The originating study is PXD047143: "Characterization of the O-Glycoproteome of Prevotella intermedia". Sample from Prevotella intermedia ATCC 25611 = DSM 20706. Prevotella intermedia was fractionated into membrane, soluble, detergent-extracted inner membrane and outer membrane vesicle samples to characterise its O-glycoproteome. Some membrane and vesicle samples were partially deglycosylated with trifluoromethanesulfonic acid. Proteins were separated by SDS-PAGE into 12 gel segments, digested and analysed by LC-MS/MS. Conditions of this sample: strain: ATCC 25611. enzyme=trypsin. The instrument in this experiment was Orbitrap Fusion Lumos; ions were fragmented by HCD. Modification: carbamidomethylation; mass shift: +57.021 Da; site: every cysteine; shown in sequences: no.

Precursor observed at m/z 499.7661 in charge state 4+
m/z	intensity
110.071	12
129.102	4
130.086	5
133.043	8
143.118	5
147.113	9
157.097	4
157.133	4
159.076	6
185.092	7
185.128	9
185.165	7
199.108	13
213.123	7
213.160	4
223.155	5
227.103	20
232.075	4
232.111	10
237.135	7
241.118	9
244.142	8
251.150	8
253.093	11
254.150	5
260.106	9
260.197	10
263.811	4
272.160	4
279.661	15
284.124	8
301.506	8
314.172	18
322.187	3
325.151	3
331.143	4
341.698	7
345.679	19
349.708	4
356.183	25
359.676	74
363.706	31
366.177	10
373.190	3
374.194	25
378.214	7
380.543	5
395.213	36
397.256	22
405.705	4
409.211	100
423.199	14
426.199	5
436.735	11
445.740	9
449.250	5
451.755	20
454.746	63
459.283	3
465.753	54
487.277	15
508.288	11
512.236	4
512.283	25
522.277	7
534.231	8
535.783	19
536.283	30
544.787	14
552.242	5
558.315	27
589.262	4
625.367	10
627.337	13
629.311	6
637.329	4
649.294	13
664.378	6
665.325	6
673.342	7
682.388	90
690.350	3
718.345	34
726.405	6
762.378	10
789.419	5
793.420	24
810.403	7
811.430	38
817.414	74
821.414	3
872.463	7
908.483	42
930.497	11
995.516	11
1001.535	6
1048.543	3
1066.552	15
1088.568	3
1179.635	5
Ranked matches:
  HVHIACVIASPEGIDHIK [high]
PTMs: only the fixed ones | Molecular formula: C88H142N26O25S | Precursor error: -0.4 ppm | Explained intensity: 75% | Bonds covered: 16 of 17 | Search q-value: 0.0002 | Observed mass: 1995.035 Da | Residues the ladder does not order: H1-V2
Fragment matches:
y_1	147.113
y_2	260.197
y_3	397.256
y_4	512.283
y_5	625.367
y_6	682.388
y_6++	341.698
y_7	811.430
y_8	908.483
y_8++	454.746
y_9	995.516
y_10	1066.552
y_11	1179.635
b_2	237.135
b_3	374.194
b_4	487.277
b_4++	244.142
b_5	558.315
b_5++	279.661
b_6	718.345
b_6++	359.676
b_7	817.414
b_7++	409.211
b_8	930.497
b_8++	465.753
b_9	1001.535
b_10	1088.568
b_10++	544.787
y_1-H2O	129.102
y_1-NH3	130.086
y_6-H2O	664.378
y_7-H2O	793.420
y_8-H2O++	445.740
y_10-H2O	1048.543
b_10-H2O++	535.783
a_4	459.283
a_6	690.350
a_7	789.419
internal SP-CO	157.097
internal IA-CO	157.133
internal AS	159.076
internal SP	185.092
internal IA	185.128
internal VI-CO	185.165
internal PE-CO	199.108
internal VI	213.160
internal HI-CO	223.155
internal PE	227.103
internal AC	232.075
internal CV-CO	232.111
internal HI	251.150
internal DH	253.093
internal IAS-H2O	254.150
internal CV	260.106
internal IAS	272.160
internal PEG	284.124
internal HIA	322.187
internal ACV	331.143
internal IDH	366.177
internal CVI	373.190
internal GIDH	423.199
internal PEGID	512.236
internal PEGIDH	649.294
imm(H)	110.071
imm(C(cam))	133.043